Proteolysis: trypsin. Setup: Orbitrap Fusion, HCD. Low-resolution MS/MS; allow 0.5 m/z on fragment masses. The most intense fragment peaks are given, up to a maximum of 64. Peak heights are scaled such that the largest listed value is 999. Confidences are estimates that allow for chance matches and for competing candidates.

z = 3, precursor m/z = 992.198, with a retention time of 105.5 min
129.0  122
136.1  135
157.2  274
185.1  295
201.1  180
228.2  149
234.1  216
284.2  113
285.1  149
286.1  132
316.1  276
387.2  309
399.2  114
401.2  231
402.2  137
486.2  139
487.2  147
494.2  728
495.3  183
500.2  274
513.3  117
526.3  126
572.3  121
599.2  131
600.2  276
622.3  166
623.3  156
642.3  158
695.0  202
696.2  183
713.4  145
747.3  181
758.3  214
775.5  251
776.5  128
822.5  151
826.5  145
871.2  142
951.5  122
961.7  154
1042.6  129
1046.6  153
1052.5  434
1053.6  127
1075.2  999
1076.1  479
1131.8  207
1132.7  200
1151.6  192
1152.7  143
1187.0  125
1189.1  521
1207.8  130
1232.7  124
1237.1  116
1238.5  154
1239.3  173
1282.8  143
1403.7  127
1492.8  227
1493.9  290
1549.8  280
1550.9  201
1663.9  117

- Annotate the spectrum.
  234.1 is y_2, 494.2 is y_4, 622.3 is y_5, 822.5 is y_7, 951.5 is y_8, 1052.5 is y_9, 1151.6 is y_10, 1492.8 is y_13, 1549.8 is y_14, 775.5 is y_14^2, 961.7 is y_18^2, 1046.6 is y_20^2, 1075.2 is y_21^2, 1131.8 is y_22^2, 1189.1 is y_23^2, 1238.5 is y_24^2, 185.1 is b_2, 401.2 is b_4, 500.2 is b_5, 599.2 is b_6, 713.4 is b_7, 826.5 is b_8, 129.0 is y_1-18, 157.2 is a_2, 136.1 is immonium Y, 495.3 is y_4 iso1, 1152.7 is y_10 iso1, 1550.9 is y_14 iso1

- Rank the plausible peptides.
  AITDVVNIGIGGSDLGPLMVTESLKPYSK (confidence 99%)

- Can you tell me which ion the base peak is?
  The ion at m/z 1075.2 is y_21^2, corresponding to the last 21 residues (GIGGSDLGPLMVTESLKPYSK), charge 2+.

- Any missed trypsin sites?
  None present.

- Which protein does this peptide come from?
  Glucose-6-phosphate isomerase (gpi.S, Q6GP33), residues 147 to 175.

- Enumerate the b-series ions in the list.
  b2, b4, b5, b6, b7 and b8.